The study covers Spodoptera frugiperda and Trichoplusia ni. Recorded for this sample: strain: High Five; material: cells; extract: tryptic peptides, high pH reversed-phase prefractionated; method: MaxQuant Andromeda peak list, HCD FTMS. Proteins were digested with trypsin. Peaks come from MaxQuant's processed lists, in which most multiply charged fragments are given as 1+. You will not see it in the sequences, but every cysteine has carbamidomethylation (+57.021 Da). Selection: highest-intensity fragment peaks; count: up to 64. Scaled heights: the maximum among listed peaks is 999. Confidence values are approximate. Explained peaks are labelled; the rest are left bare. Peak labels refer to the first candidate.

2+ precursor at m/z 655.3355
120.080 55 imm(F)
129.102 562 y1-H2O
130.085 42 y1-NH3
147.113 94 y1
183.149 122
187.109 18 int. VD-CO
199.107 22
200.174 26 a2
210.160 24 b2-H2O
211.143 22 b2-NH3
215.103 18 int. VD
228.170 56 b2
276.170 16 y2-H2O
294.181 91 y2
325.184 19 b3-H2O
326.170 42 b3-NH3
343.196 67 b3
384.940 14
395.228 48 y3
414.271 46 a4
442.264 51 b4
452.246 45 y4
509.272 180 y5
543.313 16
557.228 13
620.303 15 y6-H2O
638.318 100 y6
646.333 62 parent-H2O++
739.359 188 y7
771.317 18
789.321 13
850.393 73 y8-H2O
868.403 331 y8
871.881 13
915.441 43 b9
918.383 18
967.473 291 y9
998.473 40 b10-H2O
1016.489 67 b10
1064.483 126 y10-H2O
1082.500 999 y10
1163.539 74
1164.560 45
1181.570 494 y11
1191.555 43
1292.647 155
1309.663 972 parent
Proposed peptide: KVDVETEGGTFK (99%)
Modifications: none
Chemical formula: C57H92N14O21
Theoretical neutral mass: 1308.6561 Da
Share of listed intensity explained: 90%
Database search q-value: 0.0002
Organism: Trichoplusia ni
Precursor neutral mass: 1308.656 Da
Order taken from the database: none